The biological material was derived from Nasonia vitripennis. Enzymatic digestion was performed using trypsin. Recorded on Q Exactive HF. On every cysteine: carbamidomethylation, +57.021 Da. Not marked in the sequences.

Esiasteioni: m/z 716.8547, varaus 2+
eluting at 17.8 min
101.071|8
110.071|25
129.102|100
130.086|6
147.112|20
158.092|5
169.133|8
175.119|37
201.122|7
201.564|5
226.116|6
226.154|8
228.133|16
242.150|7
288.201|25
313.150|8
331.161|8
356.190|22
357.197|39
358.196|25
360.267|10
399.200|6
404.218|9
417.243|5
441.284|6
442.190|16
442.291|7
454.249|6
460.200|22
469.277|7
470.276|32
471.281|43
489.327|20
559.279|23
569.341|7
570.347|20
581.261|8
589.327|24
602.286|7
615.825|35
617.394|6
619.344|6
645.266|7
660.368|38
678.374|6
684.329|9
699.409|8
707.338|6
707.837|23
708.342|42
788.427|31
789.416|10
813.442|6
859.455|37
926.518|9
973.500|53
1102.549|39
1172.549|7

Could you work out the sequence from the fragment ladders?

The precursor at m/z 716.8547, charge 2+, has a neutral mass of 1431.695 Da.

Beginning at water plus a proton (19.018), read the y ions from the C-terminus:
y1 175.119: +156.101 = R
y2 288.201: +113.082 = L/I
y3 417.243: +129.042 = E
y5 589.327: +172.084 = a gap that fits A + T (order open)
y6 660.368: +71.041 = A
y7 788.427: +128.059 = Q
y8 859.455: +71.028 = A
y9 973.500: +114.045 = N
y10 1102.549: +129.049 = E
Gap from the last y ion to MH+: 330.15 = residues not identified by this step

Starting from a proton (1.007), the b series reads from the N-terminus:
b? 331.161: +330.154 = residues not identified by this step
b? 460.200: +129.039 = E

Partial sequence: [gap 330.154]ENAQA[gap 172.084]ELR. L stands for leucine or isoleucine, which have the same mass.

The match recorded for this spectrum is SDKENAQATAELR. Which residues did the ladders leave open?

The gap of 330.154 is SDK, calculated 330.154.
The gap of 172.084 is TA, calculated 172.085.
Calculated mass 1431.695 Da; observed 1431.695 Da.

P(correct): 99%
Annotated peaks:
- 175.119: y1
- 288.201: y2
- 417.243: y3
- 589.327: y5
- 660.368: y6
- 788.427: y7
- 859.455: y8
- 973.500: y9
- 1102.549: y10
- 615.825: y11++
- 331.161: b3
- 460.200: b4
- 158.092: y1-NH3
- 470.276: y4-H2O
- 313.150: b3-H2O
- 442.190: b4-H2O
- 707.837: prec-H2O++
- 708.342: prec-NH3++
- 101.071: immonium Q